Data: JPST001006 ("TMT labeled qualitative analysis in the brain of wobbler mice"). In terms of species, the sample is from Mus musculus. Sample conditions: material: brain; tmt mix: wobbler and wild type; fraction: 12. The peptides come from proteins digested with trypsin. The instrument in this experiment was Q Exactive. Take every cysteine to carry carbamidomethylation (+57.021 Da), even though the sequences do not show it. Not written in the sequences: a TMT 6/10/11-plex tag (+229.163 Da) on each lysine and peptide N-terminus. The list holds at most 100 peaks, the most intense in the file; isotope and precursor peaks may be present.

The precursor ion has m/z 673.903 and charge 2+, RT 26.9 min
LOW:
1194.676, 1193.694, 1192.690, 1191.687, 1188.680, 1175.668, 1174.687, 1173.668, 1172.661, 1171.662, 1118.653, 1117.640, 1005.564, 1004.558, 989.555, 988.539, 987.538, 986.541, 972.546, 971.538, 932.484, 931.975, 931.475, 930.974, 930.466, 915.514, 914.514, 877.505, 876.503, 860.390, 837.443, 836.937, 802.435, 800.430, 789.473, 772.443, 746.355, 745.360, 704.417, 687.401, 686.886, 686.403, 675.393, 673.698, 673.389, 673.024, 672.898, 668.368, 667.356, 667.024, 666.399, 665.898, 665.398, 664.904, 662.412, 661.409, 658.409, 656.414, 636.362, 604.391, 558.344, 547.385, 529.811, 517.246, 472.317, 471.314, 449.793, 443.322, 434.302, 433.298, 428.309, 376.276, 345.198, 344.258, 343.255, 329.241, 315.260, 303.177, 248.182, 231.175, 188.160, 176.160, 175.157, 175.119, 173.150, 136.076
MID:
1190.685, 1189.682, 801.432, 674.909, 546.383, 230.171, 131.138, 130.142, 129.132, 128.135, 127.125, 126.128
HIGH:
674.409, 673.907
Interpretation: LQSQDLGK (prob. 99%)
Modifications: only the fixed ones; Monoisotopic mass: 1345.7971 Da; Intensity explained: 83%; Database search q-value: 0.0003; Taxon: Mus musculus; Observed mass: 1345.791 Da
Peak annotations: 376.276: y1 | 433.298: y2 | 546.383: y3 | 661.409: y4 | 789.473: y5 | 876.503: y6 | 1004.558: y7 | 343.255: b1 | 471.314: b2 | 558.344: b3 | 686.403: b4 | 801.432: b5 | 914.514: b6 | 971.538: b7 | 772.443: y5-17 | 986.541: y7-18 | 987.538: y7-17 | 315.260: a1 | 443.322: a2 | 658.409: a4 | 664.904: precursor-18^2 | 665.398: precursor-17^2 | 673.907: precursor^2 | 230.171: whole tag | 126.128: reporter ion | 127.125: reporter ion | 128.135: reporter ion | 129.132: reporter ion | 130.142: reporter ion | 131.138: reporter ion | 231.175: whole tag iso1 | 344.258: b1 iso1 | 434.302: y2 iso1 | 472.317: b2 iso1 | 547.385: y3 iso1 | 662.412: y4 iso1 | 665.898: precursor-17^2 iso1 | 666.399: precursor-17^2 iso2 | 674.409: precursor^2 iso1 | 674.909: precursor^2 iso2 | 687.401: b4 iso1 | 802.435: b5 iso1 | 877.505: y6 iso1 | 915.514: b6 iso1 | 972.546: b7 iso1 | 988.539: y7-17 iso1 | 1005.564: y7 iso1